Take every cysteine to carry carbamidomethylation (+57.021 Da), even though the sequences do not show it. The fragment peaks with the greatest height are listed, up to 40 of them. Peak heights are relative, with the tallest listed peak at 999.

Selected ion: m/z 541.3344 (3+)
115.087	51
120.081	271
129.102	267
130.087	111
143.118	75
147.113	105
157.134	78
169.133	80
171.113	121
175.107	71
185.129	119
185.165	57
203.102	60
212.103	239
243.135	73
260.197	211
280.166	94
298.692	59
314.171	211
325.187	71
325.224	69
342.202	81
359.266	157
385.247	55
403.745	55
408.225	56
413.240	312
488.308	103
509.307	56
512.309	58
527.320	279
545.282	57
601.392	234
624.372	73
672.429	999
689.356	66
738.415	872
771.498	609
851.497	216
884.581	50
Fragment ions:
- y1, 147.113
- y2, 260.197
- y3, 359.266
- y4, 488.308
- y5, 601.392
- y6, 672.429
- y7, 771.498
- y8, 884.581
- b2, 203.102
- b5, 527.320
- b6, 624.372
- b7, 738.415
- b8, 851.497
- y1-H2O, 129.102
- y1-NH3, 130.087
- b3-NH3, 314.171
- b5-H2O, 509.307
- a2, 175.107
- int VA-CO, 143.118
- int AL-CO, 157.134
- int VA, 171.113
- int AL, 185.129
- int PN, 212.103
- int LE, 243.135
- int PNI, 325.187
- int KPV, 325.224
- int LEV, 342.202
- int PVPN, 408.225
- int VALE, 413.240
Match: TTKPVPNIVALEVLK
Probability correct: 99%
Chemical formula: C75H132N18O21; Calculated monoisotopic mass: 1620.9814 Da; Intensity explained: 87%; Protein match: Ferritin, Dps family protein (dps3, A0A060HM71); Location: 9-23; Measured neutral mass: 1620.981 Da

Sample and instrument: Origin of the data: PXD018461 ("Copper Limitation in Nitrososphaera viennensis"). Species of origin: Nitrososphaera viennensis EN76. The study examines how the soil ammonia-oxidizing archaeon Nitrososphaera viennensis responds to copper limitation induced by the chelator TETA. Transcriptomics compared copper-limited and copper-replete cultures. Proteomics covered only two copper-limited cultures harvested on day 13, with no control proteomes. Conditions of this sample: strain: EN76; material: cells; treatment: copper limitation (TETA chelator); time: 13 days; extract: TRIzol protein extract. Digestion was done with trypsin. The spectra were recorded on Q Exactive Plus. Fragment m/z values are singly charged equivalents where a charge could be assigned, and as recorded otherwise.